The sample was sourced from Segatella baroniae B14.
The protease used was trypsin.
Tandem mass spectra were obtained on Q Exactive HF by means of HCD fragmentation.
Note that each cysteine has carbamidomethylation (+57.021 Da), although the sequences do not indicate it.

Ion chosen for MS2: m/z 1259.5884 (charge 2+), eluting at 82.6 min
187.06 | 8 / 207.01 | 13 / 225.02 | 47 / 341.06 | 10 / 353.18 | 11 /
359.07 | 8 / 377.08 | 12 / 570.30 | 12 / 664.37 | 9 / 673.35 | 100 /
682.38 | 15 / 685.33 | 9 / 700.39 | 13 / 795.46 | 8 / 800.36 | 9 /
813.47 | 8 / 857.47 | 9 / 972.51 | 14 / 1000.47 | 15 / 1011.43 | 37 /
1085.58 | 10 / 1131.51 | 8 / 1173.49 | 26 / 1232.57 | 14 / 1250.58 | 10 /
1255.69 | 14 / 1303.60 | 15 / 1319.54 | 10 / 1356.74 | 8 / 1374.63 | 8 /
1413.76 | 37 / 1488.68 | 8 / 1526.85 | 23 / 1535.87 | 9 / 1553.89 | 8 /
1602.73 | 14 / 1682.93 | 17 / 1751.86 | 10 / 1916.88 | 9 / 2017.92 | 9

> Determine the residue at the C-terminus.
Arginine (R).

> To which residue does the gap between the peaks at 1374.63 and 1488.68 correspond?
The gap equals 114.05 and corresponds to asparagine (N), which has a residue mass of 114.04.

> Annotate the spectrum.
b3-NH3	353.18
y4	570.30
y5	685.33
y6	800.36
y8	1000.47
y9	1131.51
y10	1232.57
p-H2O²⁺	1250.58
y11	1303.60
y12	1374.63
y13	1488.68
y14	1602.73
y17	1916.88
y18	2017.92

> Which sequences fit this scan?
QQIMTSNLNNAATMSIDDFFTR [high, 99%]

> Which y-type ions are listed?
y4, y5, y6, y8, y9, y10, y11, y12, y13, y14, y17 and y18.